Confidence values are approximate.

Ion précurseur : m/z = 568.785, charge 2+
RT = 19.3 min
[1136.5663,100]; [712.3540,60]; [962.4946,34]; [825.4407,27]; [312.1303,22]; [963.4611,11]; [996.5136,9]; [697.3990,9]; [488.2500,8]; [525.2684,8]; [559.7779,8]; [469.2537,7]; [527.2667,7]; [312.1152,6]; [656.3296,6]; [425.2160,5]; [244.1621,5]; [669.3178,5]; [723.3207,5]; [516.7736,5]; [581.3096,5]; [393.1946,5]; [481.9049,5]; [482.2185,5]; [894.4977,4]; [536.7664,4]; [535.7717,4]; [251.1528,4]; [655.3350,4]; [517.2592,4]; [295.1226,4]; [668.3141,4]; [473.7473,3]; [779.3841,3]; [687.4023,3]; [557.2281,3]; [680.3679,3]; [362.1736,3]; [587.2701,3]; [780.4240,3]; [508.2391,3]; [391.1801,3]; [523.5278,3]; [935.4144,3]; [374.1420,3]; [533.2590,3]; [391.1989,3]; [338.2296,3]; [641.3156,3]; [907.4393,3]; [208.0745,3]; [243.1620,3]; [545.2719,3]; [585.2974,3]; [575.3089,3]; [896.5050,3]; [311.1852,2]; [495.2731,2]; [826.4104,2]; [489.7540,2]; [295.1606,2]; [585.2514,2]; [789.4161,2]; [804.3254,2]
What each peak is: 312.13 [b(3)] | 425.22 [b(4)] | 469.25 [y(3)] | 525.27 [y(8)^2] | 559.78 [p-18^2] | 655.34 [y(4)] | 668.31 [b(6)] | 712.35 [y(5)] | 825.44 [y(6)] | 962.49 [y(7)] | 1136.57 [p]
Possible peptides:
#1 SSHLGWFFR, probability 0.99
Explained intensity: 57% | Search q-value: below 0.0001 | Species: Akkermansia muciniphila | Precursor neutral mass: 1135.555 Da | Stretches of unproven order: F7-R9

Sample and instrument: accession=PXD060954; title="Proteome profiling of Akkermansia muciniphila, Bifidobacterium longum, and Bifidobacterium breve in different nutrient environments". Organism(s): Akkermansia muciniphila ATCC BAA-835. Experimental condition: strain: ATCC BAA-835; treatment: monoculture; medium: BHI base medium; material: cell pellet; time: 24 h. Enzymatic digestion was performed using trypsin. MS used: timsTOF Pro.